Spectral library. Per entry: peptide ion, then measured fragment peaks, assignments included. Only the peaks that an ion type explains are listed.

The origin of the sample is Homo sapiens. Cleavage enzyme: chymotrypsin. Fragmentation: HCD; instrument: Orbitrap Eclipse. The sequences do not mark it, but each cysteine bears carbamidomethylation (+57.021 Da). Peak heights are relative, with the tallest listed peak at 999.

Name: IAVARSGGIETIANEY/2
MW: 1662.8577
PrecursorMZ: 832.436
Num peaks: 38
136.075 185 imm. Y
157.133 222 a2
182.081 187 y1
185.128 451 b2
186.087 298 int. AN
187.143 101 int. TI-CO
215.138 98 int. TI
216.097 232 int. NE-CO
226.082 190 int. NE-H2O
244.092 516 int. NE
293.113 660 y2-H2O
299.172 98 int. IAN
311.125 120 y2
315.129 317 int. ANE
425.165 97 y3
477.770 85 b10++
479.179 102 y4-NH3
496.204 82 y4
511.336 172 b5
519.290 422 b11-H2O++
528.295 197 b11++
528.799 235 b11++ isotope
712.409 189 b8
741.900 81 b15++
797.500 258 a9
825.493 365 b9
926.543 223 a10
954.538 758 b10
1027.589 232 a11
1037.575 557 b11-H2O
1055.585 999 b11
1140.674 773 a12
1168.669 598 b12
1211.710 492 a13
1239.707 589 b13
1325.752 92 a14
1326.752 93 a14 isotope
1353.746 277 b14
Posterior probability: 0.99

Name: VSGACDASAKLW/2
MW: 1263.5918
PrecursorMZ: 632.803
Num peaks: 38
133.043 452 imm. C(cam)
145.061 183 int. SG
159.092 223 imm. W
159.113 773 a2
169.097 148 b2-H2O
187.108 643 b2
200.139 283 int. AK
205.097 999 y1
216.098 316 int. SGA
226.119 924 b3-H2O
244.129 631 b3
276.065 393 int. CD
287.172 679 a4
289.097 157 int. GAC
315.167 346 b4
318.182 661 y2
345.142 153 int. DASA
347.103 481 int. ACD
358.210 155 int. ASAK
376.129 210 int. SGAC
400.256 408 int. SAKL
404.124 139 int. GACD
434.134 161 int. CDAS
446.277 709 y3
475.724 455 y8++
517.314 374 y4
604.346 656 y5
675.383 637 y6
790.409 857 y7
801.321 146 b9-H2O
819.331 156 b9
947.426 172 b10
950.440 961 y8
1021.475 188 y9
1042.497 147 b11-H2O
1060.506 438 b11
1078.497 725 y10
1165.529 687 y11
Posterior probability: 0.99

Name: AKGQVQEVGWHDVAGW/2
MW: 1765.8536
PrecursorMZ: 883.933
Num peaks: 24
159.090 147 imm. W
200.139 217 b2
205.096 144 y1
240.135 149 b3-NH3
262.120 216 y2
285.156 154 int. GQV
357.175 166 int. VQE
385.218 159 b4
484.287 137 b5
496.192 217 int. GWHD
610.812 145 b11++
659.820 177 b12-NH3++
666.309 194 y6-H2O
668.328 999 b12++
683.311 155 y12-NH3++
684.311 322 y6
840.458 148 b8
874.943 137 precursor-H2O++
927.402 220 y8
1026.483 204 y9
1137.516 159 y10-H2O
1335.650 166 b12
1382.641 164 y12
1567.724 173 y14
Posterior probability: 0.99

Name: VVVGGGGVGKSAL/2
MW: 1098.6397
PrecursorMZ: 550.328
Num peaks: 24
129.102 374 int. VG-CO
132.102 73 y1
157.097 107 int. VG
171.149 999 a2
186.124 201 int. GK
199.144 946 b2
214.119 86 int. VGG
229.094 65 int. GGGG
271.138 39 int. VGGG
285.192 46 int. VGK
313.186 48 int. VVGG
344.194 40 int. GKSA
355.235 37 b4
418.268 89 y4
451.256 36 y11++
475.286 332 y5
613.356 61 y7-H2O
631.370 63 y7
688.395 88 y8
745.420 163 y9
784.439 44 y10-H2O
802.439 707 y10
901.506 454 y11
1000.564 39 y12
Posterior probability: 0.99